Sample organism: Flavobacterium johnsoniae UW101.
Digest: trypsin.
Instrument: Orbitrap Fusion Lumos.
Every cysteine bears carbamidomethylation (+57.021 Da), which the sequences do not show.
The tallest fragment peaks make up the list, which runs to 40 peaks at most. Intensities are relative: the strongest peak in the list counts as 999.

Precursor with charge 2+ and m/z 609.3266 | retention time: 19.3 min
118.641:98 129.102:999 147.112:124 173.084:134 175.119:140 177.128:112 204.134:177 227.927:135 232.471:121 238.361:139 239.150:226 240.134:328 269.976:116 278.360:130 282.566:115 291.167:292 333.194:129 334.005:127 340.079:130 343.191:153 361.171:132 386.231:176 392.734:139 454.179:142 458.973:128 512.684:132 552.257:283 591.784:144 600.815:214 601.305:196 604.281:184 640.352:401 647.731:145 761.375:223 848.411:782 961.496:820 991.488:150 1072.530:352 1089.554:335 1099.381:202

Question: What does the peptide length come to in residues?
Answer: Number of residues: 11.

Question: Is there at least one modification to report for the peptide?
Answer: No reportable modification.

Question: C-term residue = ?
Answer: It is lysine (K).

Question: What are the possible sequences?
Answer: {"KQLSLQNDSGK": "confident, 99%"}

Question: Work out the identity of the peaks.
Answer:
147.11	y1
204.13	y2
291.17	y3
761.38	y7
848.41	y8
961.50	y9
1089.55	y10
129.10	y1-H2O
1072.53	y10-NH3
239.15	b2-H2O
240.13	b2-NH3
600.82	p-NH3++

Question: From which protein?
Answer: DUF4861 domain-containing protein (Fjoh_4229, A5FC29), residues 51 to 61.

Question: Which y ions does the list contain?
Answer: y1, y2, y3, y7, y8, y9 and y10.